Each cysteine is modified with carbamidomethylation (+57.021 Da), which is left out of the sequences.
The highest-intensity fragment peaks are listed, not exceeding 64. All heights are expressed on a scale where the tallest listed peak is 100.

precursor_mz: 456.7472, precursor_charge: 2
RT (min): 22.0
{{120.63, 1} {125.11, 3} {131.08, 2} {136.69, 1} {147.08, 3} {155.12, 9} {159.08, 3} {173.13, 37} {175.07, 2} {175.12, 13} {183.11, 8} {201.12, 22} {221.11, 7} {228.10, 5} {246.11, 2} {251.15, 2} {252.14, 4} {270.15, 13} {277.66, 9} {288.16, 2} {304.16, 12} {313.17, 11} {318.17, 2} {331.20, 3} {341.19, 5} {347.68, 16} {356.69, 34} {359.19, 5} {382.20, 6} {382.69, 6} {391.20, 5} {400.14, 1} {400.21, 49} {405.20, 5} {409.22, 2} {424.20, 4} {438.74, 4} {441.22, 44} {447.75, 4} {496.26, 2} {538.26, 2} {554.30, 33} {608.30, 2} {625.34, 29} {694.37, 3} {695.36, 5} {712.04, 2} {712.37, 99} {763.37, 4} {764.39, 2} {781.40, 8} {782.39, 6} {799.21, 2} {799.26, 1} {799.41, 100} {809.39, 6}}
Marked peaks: 175.12 y1 +R, 304.16 y2 +E, 441.22 y3 +H, 554.30 y4 +L, 277.66 y4(2+), 625.34 y5 +A, 313.17 y5(2+), 712.37 y6 +S, 356.69 y6(2+), 799.41 y7 +S, 400.21 y7(2+), 201.12 b2 +LS, 288.16 b3 +S, 359.19 b4 +A, 424.20 y3-NH3, 694.37 y6-H2O, 695.36 y6-NH3, 347.68 y6-H2O(2+), 781.40 y7-H2O, 782.39 y7-NH3, 391.20 y7-H2O(2+), 183.11 b2-H2O, 270.15 b3-H2O, 341.19 b4-H2O, 173.13 a2, 331.20 a4, 447.75 p-H2O(2+), 131.08 internal SA-CO, 147.08 internal SS-CO, 159.08 internal SA, 175.07 internal SS, 228.10 internal SSA-H2O, 246.11 internal SSA, 251.15 internal LH, 409.22 internal SALH
Candidates, best first:
- LSSALHER 0.99
Modifications: none; Elemental formula: C38H65N13O13; Monoisotopic mass: 911.4825 Da; Precursor error: -2.9 ppm; Residues whose order the peaks leave open: none

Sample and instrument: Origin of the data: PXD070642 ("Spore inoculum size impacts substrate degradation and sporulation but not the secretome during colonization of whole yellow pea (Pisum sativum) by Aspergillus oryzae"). Species in the dataset: Lathyrus oleraceus and Aspergillus oryzae RIB40. The sample: material: aqueous extract of colonized pea; time: 7 days; medium: whole yellow pea (solid-state fermentation). Cleavage enzyme: trypsin. The data come from Orbitrap Exploris 480.